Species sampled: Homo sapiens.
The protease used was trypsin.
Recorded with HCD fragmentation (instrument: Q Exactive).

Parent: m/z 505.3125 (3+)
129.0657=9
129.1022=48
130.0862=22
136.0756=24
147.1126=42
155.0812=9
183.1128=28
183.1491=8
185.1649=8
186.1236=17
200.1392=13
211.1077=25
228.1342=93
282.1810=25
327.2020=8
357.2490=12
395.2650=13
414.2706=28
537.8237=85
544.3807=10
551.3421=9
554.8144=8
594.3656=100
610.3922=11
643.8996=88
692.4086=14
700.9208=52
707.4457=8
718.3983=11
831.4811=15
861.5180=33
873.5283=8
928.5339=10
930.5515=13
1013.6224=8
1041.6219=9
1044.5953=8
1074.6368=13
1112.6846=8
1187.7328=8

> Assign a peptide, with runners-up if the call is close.
LNVLGRPGPPVGPIK (0.99)

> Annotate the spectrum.
129.1022,y1-H2O
130.0862,y1-NH3
147.1126,y1
155.0812,internal PG
200.1392,a2
211.1077,b2-NH3
228.1342,b2
327.2020,b3
357.2490,y3
414.2706,y4
537.8237,y11^2+
594.3656,y12^2+
610.3922,y6
643.8996,y13^2+
692.4086,y14-NH3^2+
700.9208,y14^2+
707.4457,y7
861.5180,y9
1074.6368,y11
1187.7328,y12

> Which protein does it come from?
Titin (TTN, Q8WZ42), residues 17138 to 17152.

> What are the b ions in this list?
b2 and b3.

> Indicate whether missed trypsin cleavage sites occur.
The peptide contains none.